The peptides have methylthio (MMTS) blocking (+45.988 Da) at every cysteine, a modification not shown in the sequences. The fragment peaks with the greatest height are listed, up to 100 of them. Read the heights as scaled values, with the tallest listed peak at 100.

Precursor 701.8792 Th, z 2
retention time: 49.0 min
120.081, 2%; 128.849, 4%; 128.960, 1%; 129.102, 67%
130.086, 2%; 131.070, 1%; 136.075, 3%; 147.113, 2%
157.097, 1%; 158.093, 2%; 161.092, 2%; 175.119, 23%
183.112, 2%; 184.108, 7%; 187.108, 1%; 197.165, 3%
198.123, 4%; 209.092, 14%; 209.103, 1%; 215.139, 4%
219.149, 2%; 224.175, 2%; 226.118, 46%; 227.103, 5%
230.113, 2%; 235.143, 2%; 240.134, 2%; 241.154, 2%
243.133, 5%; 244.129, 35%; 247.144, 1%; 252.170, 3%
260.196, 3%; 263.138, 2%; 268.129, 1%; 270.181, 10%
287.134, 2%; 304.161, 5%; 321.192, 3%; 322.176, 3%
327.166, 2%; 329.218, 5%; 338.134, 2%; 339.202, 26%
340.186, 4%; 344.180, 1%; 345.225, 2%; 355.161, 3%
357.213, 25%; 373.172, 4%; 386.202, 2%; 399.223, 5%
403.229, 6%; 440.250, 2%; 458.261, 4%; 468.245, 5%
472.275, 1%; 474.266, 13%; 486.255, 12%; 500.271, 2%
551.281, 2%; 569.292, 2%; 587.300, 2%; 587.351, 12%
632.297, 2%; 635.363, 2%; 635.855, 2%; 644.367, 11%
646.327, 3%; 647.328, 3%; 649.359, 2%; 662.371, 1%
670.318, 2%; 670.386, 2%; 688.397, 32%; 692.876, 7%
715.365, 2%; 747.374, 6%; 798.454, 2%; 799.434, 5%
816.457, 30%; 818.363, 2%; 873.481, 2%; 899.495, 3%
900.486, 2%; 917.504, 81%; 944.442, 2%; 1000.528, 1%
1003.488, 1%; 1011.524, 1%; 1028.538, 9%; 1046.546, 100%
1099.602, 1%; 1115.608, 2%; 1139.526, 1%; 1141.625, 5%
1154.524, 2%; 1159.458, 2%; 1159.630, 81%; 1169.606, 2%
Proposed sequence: DKLETQTLAVER
Est. probability: 99%
Formula: C59H103N17O22; Monoisotopic mass: 1401.7464 Da; Intensity explained: 74%; Backbone bonds with an ion: 11 of 11; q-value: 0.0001; Order taken from the database: none
Peak annotations: 158.093 (y1-NH3); 175.119 (y1); 215.139 (int. TL); 226.118 (b2-H2O); 227.103 (b2-NH3); 230.113 (int. TQ); 243.133 (int. LE); 244.129 (b2); 287.134 (y2-NH3); 304.161 (y2); 329.218 (a3); 339.202 (b3-H2O); 340.186 (b3-NH3); 344.180 (int. LET); 357.213 (b3); 386.202 (y3-NH3); 403.229 (y3); 458.261 (a4); 468.245 (b4-H2O); 472.275 (int. KLET); 474.266 (y4); 486.255 (b4); 569.292 (b5-H2O); 587.300 (b5); 587.351 (y5); 635.363 (y11-H2O 2+); 635.855 (y11-NH3 2+); 644.367 (y11 2+); 670.386 (y6-H2O); 688.397 (y6); 692.876 (precursor-H2O 2+); 715.365 (b6); 799.434 (y7-NH3); 816.457 (y7); 899.495 (y8-H2O); 917.504 (y8); 1000.528 (b9); 1028.538 (y9-H2O); 1046.546 (y9); 1099.602 (b10); 1141.625 (y10-H2O); 1159.630 (y10)

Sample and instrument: The sample was taken from Marchantia polymorpha. Peptides were generated by digestion with trypsin. Instrument: Orbitrap Exploris 480 (fragmentation by HCD).